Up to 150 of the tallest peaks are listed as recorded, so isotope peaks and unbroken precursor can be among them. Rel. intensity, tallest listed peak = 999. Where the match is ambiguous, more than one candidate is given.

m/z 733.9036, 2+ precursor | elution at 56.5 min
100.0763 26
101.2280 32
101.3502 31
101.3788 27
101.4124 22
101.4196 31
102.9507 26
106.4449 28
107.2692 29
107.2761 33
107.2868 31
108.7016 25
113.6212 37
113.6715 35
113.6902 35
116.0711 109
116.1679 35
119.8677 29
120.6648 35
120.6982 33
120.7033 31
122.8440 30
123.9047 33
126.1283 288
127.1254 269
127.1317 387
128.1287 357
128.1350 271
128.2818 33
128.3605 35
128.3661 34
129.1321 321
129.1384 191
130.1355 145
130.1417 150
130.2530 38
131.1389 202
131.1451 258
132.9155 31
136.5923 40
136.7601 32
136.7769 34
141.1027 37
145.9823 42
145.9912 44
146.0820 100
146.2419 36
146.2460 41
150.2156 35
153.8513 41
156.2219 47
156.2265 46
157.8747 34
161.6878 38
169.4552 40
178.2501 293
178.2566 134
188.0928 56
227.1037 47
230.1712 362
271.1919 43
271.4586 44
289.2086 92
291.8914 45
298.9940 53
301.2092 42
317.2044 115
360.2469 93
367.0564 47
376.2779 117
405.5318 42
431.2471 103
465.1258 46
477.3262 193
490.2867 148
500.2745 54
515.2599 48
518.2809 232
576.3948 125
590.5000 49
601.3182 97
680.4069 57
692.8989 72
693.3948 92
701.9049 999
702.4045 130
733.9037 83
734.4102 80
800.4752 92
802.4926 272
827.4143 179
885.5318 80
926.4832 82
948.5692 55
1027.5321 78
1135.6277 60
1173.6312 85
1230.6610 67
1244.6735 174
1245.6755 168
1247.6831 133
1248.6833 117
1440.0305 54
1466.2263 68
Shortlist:
1. (tmt)-SNSM(ox)PEVTK(tmt) [confident, 99%]
Modified residues: a TMT 6/10/11-plex tag on the N-terminus, oxidation on M4 and a TMT 6/10/11-plex tag on K9 | Elemental formula: C56[13C]8H109N13[15N]2O21S | Intensity explained: 62% | Cleavages seen: 7 of 8 | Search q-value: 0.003 | Source protein: Ig domain protein group 2 domain protein (Dhaf_1849, B8FQK0) | Neutral mass: 1465.793 Da | Order not shown by the fragments: P5-E6
Fragment assignments: 701.9049 [parent-CH4SO²⁺]; 127.1317 [reporter]; 230.1712 [tag ion]; 128.1287 [reporter]; 129.1321 [reporter]; 126.1283 [reporter]; 802.4926 [y5]; 128.1350 [reporter]; 127.1254 [reporter]; 131.1451 [reporter]; 518.2809 [b3]; 131.1389 [reporter]; 477.3262 [y2]; 129.1384 [reporter]; 827.4143 [b6-CH4SO]; 130.1417 [reporter]; 490.2867 [a3]; 130.1355 [reporter]; 702.4045 [parent-CH4SO²⁺ isotope]; 576.3948 [y3]; 376.2779 [y1]; 317.2044 [b1]; 431.2471 [b2]; 601.3182 [b4-CH4SO]; 289.2086 [a1]; 733.9037 [parent²⁺]; 926.4832 [b7-CH4SO]; 885.5318 [y6-CH4SO]; 734.4102 [parent²⁺ isotope]; 1027.5321 [b8-CH4SO]; 500.2745 [b3-H2O]

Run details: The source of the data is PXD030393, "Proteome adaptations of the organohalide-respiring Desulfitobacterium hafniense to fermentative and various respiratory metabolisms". Sample organism: Desulfitobacterium hafniense DCB-2. Sample details: strain: DCB-2; material: cells; extract: OFF-Gel peptide fraction; fraction: 06. Proteins were digested with trypsin. Fragment spectra were generated by HCD and measured on Orbitrap Fusion Lumos.